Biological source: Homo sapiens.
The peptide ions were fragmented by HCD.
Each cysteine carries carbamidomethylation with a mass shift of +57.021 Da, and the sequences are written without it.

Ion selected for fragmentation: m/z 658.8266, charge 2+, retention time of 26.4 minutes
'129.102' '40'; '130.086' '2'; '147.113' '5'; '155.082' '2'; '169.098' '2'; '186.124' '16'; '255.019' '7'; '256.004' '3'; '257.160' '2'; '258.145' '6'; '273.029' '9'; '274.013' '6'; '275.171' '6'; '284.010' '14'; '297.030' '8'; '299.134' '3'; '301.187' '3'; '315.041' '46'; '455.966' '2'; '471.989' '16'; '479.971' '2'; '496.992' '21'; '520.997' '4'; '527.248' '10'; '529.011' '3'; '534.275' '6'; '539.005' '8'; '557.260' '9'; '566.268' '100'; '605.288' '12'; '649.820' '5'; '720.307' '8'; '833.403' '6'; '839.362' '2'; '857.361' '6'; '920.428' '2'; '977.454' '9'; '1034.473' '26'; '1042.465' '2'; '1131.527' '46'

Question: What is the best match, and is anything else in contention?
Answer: GKPGGSLDNSEQK
ID confidence: 99%

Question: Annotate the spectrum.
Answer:
566.268,y11^2
1131.527,y11
129.102,y1-H2O
1034.473,y10
186.124,b2
605.288,y5
527.248,int(PGGSLD)
977.454,y9
557.260,y11-H2O^2
258.145,y2-NH3
833.403,y7
275.171,y2
649.820,prec-H2O^2
147.113,y1
299.134,int(PGGS)
155.082,int(PG)
130.086,y1-NH3
920.428,y8
169.098,b2-NH3
257.160,y2-H2O

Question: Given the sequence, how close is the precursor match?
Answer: The calculated value is m/z 658.8257, and the resulting error is +1.4 ppm.

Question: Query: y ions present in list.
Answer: y1, y2, y5, y7, y8, y9, y10 and y11.